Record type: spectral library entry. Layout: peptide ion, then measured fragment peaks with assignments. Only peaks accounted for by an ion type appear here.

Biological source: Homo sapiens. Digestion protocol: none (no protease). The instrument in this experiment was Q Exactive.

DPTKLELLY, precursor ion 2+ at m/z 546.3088
- 136.08; 42 "immonium Y"
- 182.08; 62 "y(1)"
- 185.09; 6 "a(2)"
- 213.09; 5 "b(2)"
- 243.13; 7 "internal LE"
- 295.17; 13 "y(2)"
- 314.14; 4 "b(3)"
- 356.22; 5 "internal LEL"
- 442.23; 7 "b(4)"
- 484.31; 11 "internal KLEL"
- 555.31; 11 "b(5)"
- 569.33; 4 "internal PTKLE"
- 666.34; 4 "b(6)-H2O"
- 682.42; 11 "internal PTKLEL"
- 684.36; 40 "b(6)"
- 769.45; 6 "a(7)"
- 779.43; 18 "b(7)-H2O"
- 797.44; 100 "b(7)"
- 879.52; 5 "y(7)"
- 892.51; 4 "b(8)-H2O"
- 910.53; 22 "b(8)"
Confidence: secure, 99%

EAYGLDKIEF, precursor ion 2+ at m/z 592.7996
- 136.08; 100 "immonium Y"
- 166.09; 54 "y(1)"
- 173.09; 35 "a(2)"
- 183.08; 17 "b(2)-H2O"
- 201.09; 25 "b(2)"
- 244.13; 25 "internal DK"
- 277.12; 39 "y(2)-H2O"
- 346.14; 21 "b(3)-H2O"
- 357.21; 14 "internal LDK"
- 403.16; 26 "b(4)-H2O"
- 414.23; 12 "internal GLDK"
- 449.20; 21 "internal YGLD"
- 516.24; 11 "b(5)-H2O"
- 536.31; 14 "y(4)"
- 651.34; 27 "y(5)"
- 821.44; 47 "y(7)"
- 872.45; 33 "b(8)-H2O"
- 890.46; 16 "b(8)"
- 984.51; 19 "y(8)"
- 1001.50; 14 "b(9)-H2O"
- 1019.49; 13 "b(9)"
Confidence: secure, 99%

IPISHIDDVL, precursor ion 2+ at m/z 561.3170
- 132.10; 25 "y(1)"
- 183.15; 9 "a(2)"
- 211.14; 9 "b(2)"
- 338.18; 5 "internal ISH"
- 435.23; 6 "internal PISH"
- 548.32; 15 "b(5)"
- 661.40; 7 "b(6)"
- 780.39; 9 "y(7)-H2O"
- 891.46; 100 "b(8)"
- 911.48; 5 "y(8)"
- 990.53; 21 "b(9)"
- 1008.54; 20 "y(9)"
Confidence: secure, 99%

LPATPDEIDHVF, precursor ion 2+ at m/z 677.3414
- 120.08; 48 "immonium F"
- 166.09; 12 "y(1)"
- 169.10; 21 "internal PA"
- 183.15; 23 "a(2)"
- 211.14; 29 "b(2)"
- 270.15; 32 "internal PAT"
- 282.18; 11 "b(3)"
- 365.22; 16 "b(4)-H2O"
- 383.23; 26 "b(4)"
- 402.22; 20 "y(3)"
- 545.26; 17 "b(10)++"
- 707.30; 23 "internal PDEIDH"
- 952.46; 42 "b(9)"
- 971.45; 100 "y(8)"
- 1072.50; 30 "y(9)"
- 1089.50; 16 "b(10)"
- 1143.54; 39 "y(10)"
Confidence: secure, 99%

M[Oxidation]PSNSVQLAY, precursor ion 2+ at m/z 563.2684
- 136.08; 30 "immonium Y"
- 157.13; 2 "internal LA-CO"
- 182.08; 41 "y(1)"
- 185.13; 5 "internal LA"
- 253.12; 18 "y(2)"
- 386.17; 3 "internal PSNS"
- 446.17; 3 "b(4)"
- 515.19; 7 "b(5)-H2O"
- 533.20; 26 "b(5)"
- 604.28; 9 "a(6)"
- 613.29; 4 "internal PSNSVQ"
- 614.26; 18 "b(6)-H2O"
- 632.27; 55 "b(6)"
- 696.33; 12 "b(7)-CH4SO"
- 742.32; 12 "b(7)-H2O"
- 743.31; 13 "b(7)-NH3"
- 760.33; 100 "b(7)"
- 809.42; 6 "b(8)-CH4SO"
- 855.40; 3 "b(8)-H2O"
- 856.39; 6 "b(8)-NH3"
- 873.41; 16 "b(8)"
- 944.45; 3 "b(9)"
Confidence: secure, 98%

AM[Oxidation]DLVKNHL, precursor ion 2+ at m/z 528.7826
- 155.08; 23 "b(2)-CH4SO"
- 219.08; 44 "b(2)"
- 269.16; 29 "y(2)"
- 334.11; 73 "b(3)"
- 383.20; 42 "y(3)"
- 447.19; 23 "b(4)"
- 493.26; 23 "y(8)++"
- 511.30; 38 "y(4)"
- 520.26; 21 "precursor-NH3++"
- 610.37; 82 "y(5)"
- 723.46; 25 "y(6)"
- 821.45; 44 "y(7)-NH3"
- 838.48; 100 "y(7)"
- 921.52; 49 "y(8)-CH4SO"
- 925.45; 53 "b(8)"
- 1056.55; 83 "precursor"
Confidence: secure, 99%